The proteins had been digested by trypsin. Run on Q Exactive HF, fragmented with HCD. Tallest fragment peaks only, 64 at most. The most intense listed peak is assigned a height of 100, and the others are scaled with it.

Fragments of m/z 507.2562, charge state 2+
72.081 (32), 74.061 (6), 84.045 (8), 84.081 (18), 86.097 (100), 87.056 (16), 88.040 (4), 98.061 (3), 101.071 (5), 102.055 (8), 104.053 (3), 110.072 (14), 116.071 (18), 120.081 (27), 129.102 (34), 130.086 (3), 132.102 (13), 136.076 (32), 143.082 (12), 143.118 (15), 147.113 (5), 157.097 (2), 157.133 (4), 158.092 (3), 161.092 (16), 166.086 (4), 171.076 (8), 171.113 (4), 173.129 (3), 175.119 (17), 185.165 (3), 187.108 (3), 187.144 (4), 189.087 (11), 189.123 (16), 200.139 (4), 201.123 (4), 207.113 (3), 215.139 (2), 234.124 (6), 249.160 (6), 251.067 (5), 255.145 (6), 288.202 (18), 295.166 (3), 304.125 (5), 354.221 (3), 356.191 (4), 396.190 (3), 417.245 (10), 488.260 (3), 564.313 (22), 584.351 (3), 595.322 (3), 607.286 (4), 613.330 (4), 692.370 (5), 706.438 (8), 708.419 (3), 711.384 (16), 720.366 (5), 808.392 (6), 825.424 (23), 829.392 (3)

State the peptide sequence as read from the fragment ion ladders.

The precursor, m/z 507.2562 with charge state 2+, has neutral mass 1012.498 Da.

Series: y; read from: C-terminus; start: water plus a proton (19.018):
y1 175.119: +156.101 = R
y2 288.202: +113.083 = L/I
y3 417.245: +129.043 = E
y4 564.313: +147.068 = F
y5 711.384: +147.071 = F
y6 825.424: +114.040 = N
Taking the last y ion from MH+ leaves 188.08 = maybe G + M, or S + T; order not shown

Result: <188.08>NFFELR, incomplete where a mass is shown. Any L could be I.

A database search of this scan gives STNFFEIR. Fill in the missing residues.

188.08: ST, 188.080 by calculation
Its calculated mass is 1012.498 Da, and the precursor gives 1012.498.

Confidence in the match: 99%
Peak identities: 86.097 imm(L/I), 120.081 imm(F), 825.424 y6, 564.313 y4, 288.202 y2, 175.119 y1, 87.056 imm(N), 161.092 a2, 711.384 y5, 189.087 b2, 417.245 y3, 171.076 b2-18, 102.055 imm(E), 84.045 imm(E-18), 808.392 y6-17, 74.061 imm(T), 356.191 y5^2+, 158.092 y1-17